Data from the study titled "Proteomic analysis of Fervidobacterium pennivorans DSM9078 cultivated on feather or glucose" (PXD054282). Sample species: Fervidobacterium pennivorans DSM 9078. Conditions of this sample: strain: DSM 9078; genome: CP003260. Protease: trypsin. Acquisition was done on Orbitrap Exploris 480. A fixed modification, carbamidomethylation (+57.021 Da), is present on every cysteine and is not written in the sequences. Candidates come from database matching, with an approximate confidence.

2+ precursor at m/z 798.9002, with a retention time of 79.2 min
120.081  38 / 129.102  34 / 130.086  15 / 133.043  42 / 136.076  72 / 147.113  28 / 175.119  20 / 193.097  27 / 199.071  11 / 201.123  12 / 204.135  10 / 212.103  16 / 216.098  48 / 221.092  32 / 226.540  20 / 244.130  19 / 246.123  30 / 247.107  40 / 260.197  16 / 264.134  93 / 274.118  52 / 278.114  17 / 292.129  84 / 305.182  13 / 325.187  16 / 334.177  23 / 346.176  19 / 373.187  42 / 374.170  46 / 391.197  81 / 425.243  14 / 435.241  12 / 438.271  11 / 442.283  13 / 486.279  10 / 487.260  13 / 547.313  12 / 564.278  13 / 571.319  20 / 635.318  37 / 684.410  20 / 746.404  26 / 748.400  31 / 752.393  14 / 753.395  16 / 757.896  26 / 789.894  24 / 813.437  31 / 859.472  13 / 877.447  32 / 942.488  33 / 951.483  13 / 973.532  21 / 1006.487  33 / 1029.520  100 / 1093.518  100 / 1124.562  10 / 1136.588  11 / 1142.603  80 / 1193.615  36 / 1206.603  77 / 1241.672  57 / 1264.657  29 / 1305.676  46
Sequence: QYVLSEEIAEM[Oxidation]LR
Estimated confidence: 99%
Molecular formula: C69H113N17O24S
Precursor mass error: -0.4 ppm
Cleavages seen: 10 of 12
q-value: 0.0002
Organism: Fervidobacterium pennivorans
Order not fixed by the main ion series: Q1-Y2, M11-L12
Marked peaks:
120.081  38 n/a / 129.102  34 n/a / 130.086  15 n/a / 133.043  42 n/a / 136.076  72 imm(Y) / 147.113  28 n/a / 175.119  20 y1 / 193.097  27 n/a / 199.071  11 n/a / 201.123  12 int(LS) / 204.135  10 n/a / 212.103  16 n/a / 216.098  48 n/a / 221.092  32 n/a / 226.540  20 n/a / 244.130  19 n/a / 246.123  30 n/a / 247.107  40 n/a / 260.197  16 n/a / 264.134  93 a2 / 274.118  52 b2-18 / 278.114  17 n/a / 292.129  84 b2 / 305.182  13 n/a / 325.187  16 n/a / 334.177  23 n/a / 346.176  19 n/a / 373.187  42 b3-18 / 374.170  46 b3-17 / 391.197  81 b3 / 425.243  14 n/a / 435.241  12 y3 / 438.271  11 n/a / 442.283  13 n/a / 486.279  10 n/a / 487.260  13 b4-17 / 547.313  12 n/a / 564.278  13 y4 / 571.319  20 y5-64 / 635.318  37 y5 / 684.410  20 n/a / 746.404  26 n/a / 748.400  31 y6 / 752.393  14 n/a / 753.395  16 n/a / 757.896  26 n/a / 789.894  24 prec-18^2+ / 813.437  31 n/a / 859.472  13 n/a / 877.447  32 y7 / 942.488  33 y8-64 / 951.483  13 n/a / 973.532  21 n/a / 1006.487  33 y8 / 1029.520  100 y9-64 / 1093.518  100 y9 / 1124.562  10 n/a / 1136.588  11 n/a / 1142.603  80 y10-64 / 1193.615  36 n/a / 1206.603  77 y10 / 1241.672  57 y11-64 / 1264.657  29 n/a / 1305.676  46 y11